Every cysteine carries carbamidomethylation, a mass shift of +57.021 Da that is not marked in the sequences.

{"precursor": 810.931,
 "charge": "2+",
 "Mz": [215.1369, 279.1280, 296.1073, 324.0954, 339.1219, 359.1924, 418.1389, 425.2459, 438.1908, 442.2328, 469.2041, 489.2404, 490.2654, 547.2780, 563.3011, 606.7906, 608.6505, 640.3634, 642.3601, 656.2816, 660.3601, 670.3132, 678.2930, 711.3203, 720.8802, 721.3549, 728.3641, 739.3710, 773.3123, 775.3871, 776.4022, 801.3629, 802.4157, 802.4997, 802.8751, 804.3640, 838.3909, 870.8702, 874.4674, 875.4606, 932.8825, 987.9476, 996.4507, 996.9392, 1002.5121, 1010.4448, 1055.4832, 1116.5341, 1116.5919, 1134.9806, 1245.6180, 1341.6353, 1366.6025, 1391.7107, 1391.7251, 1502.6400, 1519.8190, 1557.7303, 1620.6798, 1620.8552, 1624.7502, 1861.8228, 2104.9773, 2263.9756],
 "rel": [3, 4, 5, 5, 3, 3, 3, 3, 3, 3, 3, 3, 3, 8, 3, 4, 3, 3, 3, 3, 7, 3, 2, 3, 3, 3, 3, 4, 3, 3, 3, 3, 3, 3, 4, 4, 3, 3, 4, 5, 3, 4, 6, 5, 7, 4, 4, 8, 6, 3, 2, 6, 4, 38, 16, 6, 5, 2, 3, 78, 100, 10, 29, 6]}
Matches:
1. TKP[+15.9949]YIQVDIGGGQTK | 70%
Observed mass: 1619.847 Da
Fragment ions: y(5) = 490.27, y(6) = 547.28, y(7) = 660.36, y(8) = 775.39, y(9) = 874.47, y(10) = 1002.51, y(13) = 1391.71, y(14) = 1519.82, b(12) = 1245.62, y(3)-NH3 = 359.19, y(7)-H2O = 642.36, b(4)-NH3 = 489.24, p-NH3²⁺ = 802.42, p = 1620.86

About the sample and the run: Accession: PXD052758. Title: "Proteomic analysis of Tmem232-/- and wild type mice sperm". The sample material stems from Mus musculus. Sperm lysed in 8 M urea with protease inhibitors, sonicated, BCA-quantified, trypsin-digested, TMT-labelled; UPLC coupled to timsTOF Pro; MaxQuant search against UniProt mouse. Sample conditions: material: sperm from caudal epididymis; time: 8 weeks old; multiplexed genotypes: Tmem232 knockout and wild type. Enzyme: trypsin. Data acquired on timsTOF Pro. Peaks come from MaxQuant's processed lists, in which most multiply charged fragments are given as 1+.